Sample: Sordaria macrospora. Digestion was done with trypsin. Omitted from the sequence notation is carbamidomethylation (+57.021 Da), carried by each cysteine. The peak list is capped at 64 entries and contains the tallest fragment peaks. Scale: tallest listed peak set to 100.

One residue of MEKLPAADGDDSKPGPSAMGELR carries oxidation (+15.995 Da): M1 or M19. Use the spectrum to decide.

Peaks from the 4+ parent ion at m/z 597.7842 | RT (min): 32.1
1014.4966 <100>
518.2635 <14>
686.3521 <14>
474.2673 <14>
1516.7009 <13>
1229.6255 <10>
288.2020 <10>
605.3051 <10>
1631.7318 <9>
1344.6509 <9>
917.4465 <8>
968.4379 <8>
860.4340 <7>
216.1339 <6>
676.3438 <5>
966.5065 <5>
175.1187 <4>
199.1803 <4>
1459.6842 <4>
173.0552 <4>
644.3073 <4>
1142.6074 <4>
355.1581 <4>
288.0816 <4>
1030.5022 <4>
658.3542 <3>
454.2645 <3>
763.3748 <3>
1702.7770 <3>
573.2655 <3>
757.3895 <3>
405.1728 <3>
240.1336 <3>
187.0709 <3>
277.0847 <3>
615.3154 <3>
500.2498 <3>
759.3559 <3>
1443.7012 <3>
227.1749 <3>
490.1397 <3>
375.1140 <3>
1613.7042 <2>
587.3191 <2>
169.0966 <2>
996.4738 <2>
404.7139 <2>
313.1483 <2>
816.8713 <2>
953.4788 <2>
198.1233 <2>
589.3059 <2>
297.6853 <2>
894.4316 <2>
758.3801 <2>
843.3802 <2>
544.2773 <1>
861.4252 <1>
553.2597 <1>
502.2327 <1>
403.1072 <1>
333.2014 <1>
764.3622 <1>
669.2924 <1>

Ion evidence (b4 at 518.2635, b6 at 686.3521 and y10 at 1014.4966) fits M1, not M19. Modification site M1, peptide M(+15.99)EKLPAADGDDSKPGPSAMGELR.

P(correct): 99%
Annotation: 1014.4966 [y10], 518.2635 [b4], 686.3521 [b6], 474.2673 [y4], 1516.7009 [y15], 1229.6255 [y12], 288.2020 [y2], 605.3051 [y5], 1631.7318 [y16], 1344.6509 [y13], 917.4465 [y9], 860.4340 [y8], 216.1339 [internal SK], 676.3438 [y6], 175.1187 [y1], 1459.6842 [y14], 173.0552 [internal DG], 1142.6074 [y11], 355.1581 [internal PAAD], 288.0816 [internal DGD], 658.3542 [a6], 454.2645 [b4-CH4SO], 763.3748 [y7], 1702.7770 [y17], 757.3895 [b7], 240.1336 [internal PAA], 187.0709 [internal AD], 277.0847 [b2], 615.3154 [b5], 500.2498 [b4-H2O], 375.1140 [internal GDDS], 1613.7042 [y16-H2O], 587.3191 [a5], 169.0966 [internal PA], 313.1483 [internal GPSA], 198.1233 [internal SK-H2O], 843.3802 [y17-NH3++], 403.1072 [internal DGDD]